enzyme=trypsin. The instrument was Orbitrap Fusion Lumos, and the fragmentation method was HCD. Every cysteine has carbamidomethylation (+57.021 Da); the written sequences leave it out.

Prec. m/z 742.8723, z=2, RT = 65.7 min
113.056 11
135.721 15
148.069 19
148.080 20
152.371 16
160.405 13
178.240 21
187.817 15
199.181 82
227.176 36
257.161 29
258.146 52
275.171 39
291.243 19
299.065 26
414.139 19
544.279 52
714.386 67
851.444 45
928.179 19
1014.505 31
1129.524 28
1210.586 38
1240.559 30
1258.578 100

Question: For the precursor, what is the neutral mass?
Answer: 1483.730 Da, calculated as (m/z − 1.00728) × 2.

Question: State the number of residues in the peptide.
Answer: A total of 13 residues.

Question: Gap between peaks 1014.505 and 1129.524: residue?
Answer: Taking the difference yields 115.019, in agreement with aspartate (D), residue mass 115.027.

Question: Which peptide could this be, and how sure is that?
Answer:
* IIEDYHGLGPDQK [99%]

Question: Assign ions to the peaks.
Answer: 199.18 [a(2)], 227.18 [b(2)], 257.16 [y(2)-H2O], 258.15 [y(2)-NH3], 275.17 [y(2)], 544.28 [y(5)], 714.39 [y(7)], 851.44 [y(8)], 1014.51 [y(9)], 1129.52 [y(10)], 1210.59 [b(11)], 1240.56 [y(11)-H2O], 1258.58 [y(11)]

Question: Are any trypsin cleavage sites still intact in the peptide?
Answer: Zero.

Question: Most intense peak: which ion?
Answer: The ion at m/z 1258.578 is y(11), corresponding to the last 11 residues (EDYHGLGPDQK), charge 1+.